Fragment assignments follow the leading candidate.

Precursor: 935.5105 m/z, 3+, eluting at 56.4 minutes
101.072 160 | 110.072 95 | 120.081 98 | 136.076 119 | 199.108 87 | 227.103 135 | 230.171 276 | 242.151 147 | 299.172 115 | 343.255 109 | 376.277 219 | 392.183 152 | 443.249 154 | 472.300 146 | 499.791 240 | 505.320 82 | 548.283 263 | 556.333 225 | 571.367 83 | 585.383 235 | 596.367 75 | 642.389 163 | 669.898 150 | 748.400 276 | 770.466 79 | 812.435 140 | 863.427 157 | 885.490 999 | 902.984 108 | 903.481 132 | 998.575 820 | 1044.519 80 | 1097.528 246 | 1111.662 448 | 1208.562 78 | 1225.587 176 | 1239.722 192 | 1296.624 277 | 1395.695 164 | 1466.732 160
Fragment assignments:
- y(3) +PEF, 392.18
- y(4) +R, 548.28
- y(6) +TV, 748.40
- y(7) +D, 863.43
- y(9) +YA, 1097.53
- y(10) +Q, 1225.59
- y(11) +A, 1296.62
- y(12) +V, 1395.70
- y(13) +A, 1466.73
- b(1) +(+229.16)-L, 343.26
- b(2) +E, 472.30
- b(3) +I, 585.38
- b(5) +GQ, 770.47
- b(6) +D, 885.49
- b(7) +L, 998.58
- b(8) +I, 1111.66
- b(9) +Q, 1239.72
- y(10)-NH3, 1208.56
- PE-CO internal, 199.11
- PE internal, 227.10
- IQ internal, 242.15
- IGQ internal, 299.17
- Q immonium, 101.07
- F immonium, 120.08
- Y immonium, 136.08
- tag ion, 230.17
Ranking: {"(+229.16)-LEIGQDLIQVAVAQYADTVRPEF": "firm"}
Modifications: a TMT 6/10/11-plex tag on the N-terminus
Formula: C124[13C]4H203N30[15N]O39
Error: +4.9 ppm
Protein: Collagen alpha-3(VI) chain (COL6A3, P12111)
Location: 475-497
Organism: Homo sapiens
Measured neutral mass: 2803.510 Da
Specificity: one end was not made by the enzyme
Order not shown by the fragments: G4-Q5, Y15-A16, T18-V19, P21-F23

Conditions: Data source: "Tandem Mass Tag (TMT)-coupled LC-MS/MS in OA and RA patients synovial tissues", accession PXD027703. Origin (species): Homo sapiens. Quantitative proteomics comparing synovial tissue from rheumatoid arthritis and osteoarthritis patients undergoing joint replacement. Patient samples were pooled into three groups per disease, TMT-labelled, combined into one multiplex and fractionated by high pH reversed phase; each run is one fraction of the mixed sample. Conditions of this sample: run type: fraction series; material: synovial tissue; mixed groups: rheumatoid arthritis pools and osteoarthritis pools; extract: high pH reversed-phase peptide fraction. The digestion used trypsin. MS instrument: Q Exactive | fragmentation: HCD.